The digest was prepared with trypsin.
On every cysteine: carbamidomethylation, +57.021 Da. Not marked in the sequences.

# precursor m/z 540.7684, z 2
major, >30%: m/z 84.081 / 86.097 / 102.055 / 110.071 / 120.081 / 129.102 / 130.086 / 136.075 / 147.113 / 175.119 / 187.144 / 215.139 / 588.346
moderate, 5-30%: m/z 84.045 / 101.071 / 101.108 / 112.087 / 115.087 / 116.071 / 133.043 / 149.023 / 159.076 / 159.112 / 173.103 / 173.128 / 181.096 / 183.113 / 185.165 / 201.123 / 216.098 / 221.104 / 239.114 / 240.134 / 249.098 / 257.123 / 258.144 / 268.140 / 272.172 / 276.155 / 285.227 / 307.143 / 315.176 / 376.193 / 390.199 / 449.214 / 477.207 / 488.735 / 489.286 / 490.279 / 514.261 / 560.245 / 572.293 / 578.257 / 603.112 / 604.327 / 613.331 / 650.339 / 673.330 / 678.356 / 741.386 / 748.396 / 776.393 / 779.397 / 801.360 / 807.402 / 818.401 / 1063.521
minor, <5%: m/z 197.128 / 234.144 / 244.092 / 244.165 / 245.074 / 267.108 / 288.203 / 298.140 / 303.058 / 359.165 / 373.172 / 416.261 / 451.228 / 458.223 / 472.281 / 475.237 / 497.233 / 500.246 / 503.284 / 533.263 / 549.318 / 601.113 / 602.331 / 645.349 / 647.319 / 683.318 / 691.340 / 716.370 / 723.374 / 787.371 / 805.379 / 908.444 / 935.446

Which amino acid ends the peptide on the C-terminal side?
Residue: lysine (K).

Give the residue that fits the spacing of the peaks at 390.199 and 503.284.
The step is 113.085; leucine or isoleucine (L/I) has residue mass 113.084 and matches it.

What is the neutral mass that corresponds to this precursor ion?
1079.522 Da, calculated as (m/z − 1.00728) × 2.

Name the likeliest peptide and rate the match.
1) (pyro)-QVEHTLNEK (confident)

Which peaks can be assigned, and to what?
147.113: y1+, 276.155: y2+, 390.199: y3+, 503.284: y4+, 604.327: y5+, 741.386: y6+, 477.207: b4+, 578.257: b5+, 691.340: b6+, 805.379: b7+, 129.102: y1-H2O+, 130.086: y1-NH3+, 258.144: y2-H2O+, 373.172: y3-NH3+, 723.374: y6-H2O+, 560.245: b5-H2O+, 673.330: b6-H2O+, 787.371: b7-H2O+, 84.045: a1+, 183.113: a2+, 449.214: a4+, 458.223: internal TLNE, 84.081: immonium K-NH3, 86.097: immonium L/I, 101.071: immonium Q, 101.108: immonium K, 102.055: immonium E, 110.071: immonium H

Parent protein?
cAMP-dependent protein kinase (G4VLY7), residues 139 to 147; number of other genes with the same peptide: 1.

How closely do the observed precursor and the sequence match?
The deviation from the calculated m/z of 540.7696 is -2.3 ppm.

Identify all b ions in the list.
b4, b5, b6 and b7.